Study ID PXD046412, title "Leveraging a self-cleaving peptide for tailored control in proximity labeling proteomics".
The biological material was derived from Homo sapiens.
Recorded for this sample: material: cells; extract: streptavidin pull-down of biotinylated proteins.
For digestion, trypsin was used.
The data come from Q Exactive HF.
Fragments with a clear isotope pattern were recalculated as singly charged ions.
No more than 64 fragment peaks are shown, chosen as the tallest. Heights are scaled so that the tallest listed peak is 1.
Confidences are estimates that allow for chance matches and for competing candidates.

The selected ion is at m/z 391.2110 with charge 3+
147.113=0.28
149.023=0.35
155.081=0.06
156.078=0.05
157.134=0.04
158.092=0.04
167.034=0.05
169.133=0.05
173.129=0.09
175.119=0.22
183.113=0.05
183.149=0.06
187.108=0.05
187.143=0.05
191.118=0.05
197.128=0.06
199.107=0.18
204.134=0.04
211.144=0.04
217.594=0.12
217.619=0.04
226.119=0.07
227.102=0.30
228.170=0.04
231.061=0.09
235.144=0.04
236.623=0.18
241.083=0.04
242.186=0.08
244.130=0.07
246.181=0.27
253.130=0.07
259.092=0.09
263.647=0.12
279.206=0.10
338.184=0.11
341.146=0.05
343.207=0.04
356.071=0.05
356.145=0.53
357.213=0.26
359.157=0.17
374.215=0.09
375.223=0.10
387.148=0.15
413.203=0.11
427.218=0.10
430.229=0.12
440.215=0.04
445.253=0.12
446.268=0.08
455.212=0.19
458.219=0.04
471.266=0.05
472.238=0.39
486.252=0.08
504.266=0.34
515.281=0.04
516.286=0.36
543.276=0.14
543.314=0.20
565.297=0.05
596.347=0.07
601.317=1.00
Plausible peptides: {"LKDDVPEEVK": 0.99}
Mods: none; Molecular formula: C51H86N12O19; Calculated monoisotopic mass: 1170.6132 Da; Error: -1.7 ppm; Matched intensity: 46%; Bonds covered: 8 of 9; Species: Homo sapiens; Order not shown by the fragments: L1-K2
Ion assignments: 147.11 = y1; 246.18 = y2; 375.22 = y3; 504.27 = y4; 601.32 = y5; 242.19 = b2; 357.21 = b3; 472.24 = b4; 236.62 = b4(2+); 228.17 = y2-18; 486.25 = y4-18; 455.21 = b4-17; 356.15 = internal PEE; 359.16 = internal KDD